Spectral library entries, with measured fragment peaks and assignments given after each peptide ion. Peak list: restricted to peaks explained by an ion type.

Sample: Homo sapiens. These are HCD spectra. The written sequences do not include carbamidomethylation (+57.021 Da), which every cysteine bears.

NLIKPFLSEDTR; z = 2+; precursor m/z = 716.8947
1) 120.08=68 Imm-F
2) 175.12=95 y1
3) 200.14=546 a2
4) 211.11=34 b2-NH3
5) 228.13=678 b2
6) 242.19=149 int IK
7) 245.13=43 int PF
8) 276.17=561 y2
9) 323.21=26 b3-H2O
10) 341.22=279 b3
11) 358.21=30 int PFL
12) 391.19=29 y3
13) 482.74=37 y8(2+)
14) 546.79=82 y9(2+)
15) 607.27=38 y5
16) 689.32=37 int PFLSED
17) 720.35=44 y6
18) 867.42=62 y7
19) 947.45=35 y8-NH3
20) 964.47=999 y8
21) 1092.57=223 y9
22) 1205.65=83 y10
Probability correct: 0.99